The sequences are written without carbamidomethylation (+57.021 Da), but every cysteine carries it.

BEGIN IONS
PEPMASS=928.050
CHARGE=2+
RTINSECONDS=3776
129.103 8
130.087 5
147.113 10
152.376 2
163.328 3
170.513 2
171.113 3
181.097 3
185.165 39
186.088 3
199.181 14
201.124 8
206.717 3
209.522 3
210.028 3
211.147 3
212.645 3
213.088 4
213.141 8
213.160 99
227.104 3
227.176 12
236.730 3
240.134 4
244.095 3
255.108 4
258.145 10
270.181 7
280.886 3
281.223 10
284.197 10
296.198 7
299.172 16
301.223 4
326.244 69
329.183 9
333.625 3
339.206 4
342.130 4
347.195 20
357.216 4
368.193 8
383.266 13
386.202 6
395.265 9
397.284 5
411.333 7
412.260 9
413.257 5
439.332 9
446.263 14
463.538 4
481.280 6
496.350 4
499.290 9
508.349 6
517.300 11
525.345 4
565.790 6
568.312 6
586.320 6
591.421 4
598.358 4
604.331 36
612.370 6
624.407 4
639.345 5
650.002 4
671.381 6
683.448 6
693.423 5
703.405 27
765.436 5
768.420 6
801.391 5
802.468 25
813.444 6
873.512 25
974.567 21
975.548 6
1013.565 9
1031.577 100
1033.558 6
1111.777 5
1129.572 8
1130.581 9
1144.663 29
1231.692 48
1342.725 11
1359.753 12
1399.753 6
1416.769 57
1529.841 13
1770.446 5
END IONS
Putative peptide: IVLLGQSLGTAVVSAVAEK [secure, 99%]
Modified residues: none | Elemental formula: C83H147N21O26 | Bonds covered: 16 of 18 | Protein: Chromosome 4, complete genome (FG09396.1, I1RYE9) | Order not fixed by the main ion series: I1-V2, A17-E18
Explained peaks: {"y11": 1031.577, "b2": 213.160, "b3": 326.244, "y15": 1416.769, "y13": 1231.692, "a2": 185.165, "y6": 604.331, "y12": 1144.663, "y7": 703.405, "y9": 873.512, "y8": 802.468, "y10": 974.567, "y3": 347.195, "int LGQ": 299.172, "y4": 446.263, "int LL-28": 199.181, "y16": 1529.841, "int VLLG": 383.266, "int LL": 227.176, "y14": 1359.753, "y5": 517.300, "y14-17": 1342.725, "int LLG": 284.197, "y2-18": 258.145, "y1": 147.113, "y5-18": 499.290, "b4": 439.332, "int LLGQ": 412.260, "y3-18": 329.183, "y11-18": 1013.565, "int SL": 201.124, "y1-18": 129.103, "a4": 411.333, "int AVV": 270.181, "int LGQS": 386.202, "y15-17": 1399.753, "y6-18": 586.320, "y14-18^2": 671.381, "y1-17": 130.087, "b7-18": 693.423, "y16^2": 765.436, "b6": 624.407, "b5": 496.350, "int AVVS": 357.216, "int GQ": 186.088, "int LG": 171.113}

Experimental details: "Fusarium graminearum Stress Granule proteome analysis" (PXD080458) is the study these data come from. Origin (species): Fusarium graminearum. Sample conditions: extract: stress granule-enriched fraction. Proteins were proteolysed with trypsin. Recorded on Q Exactive.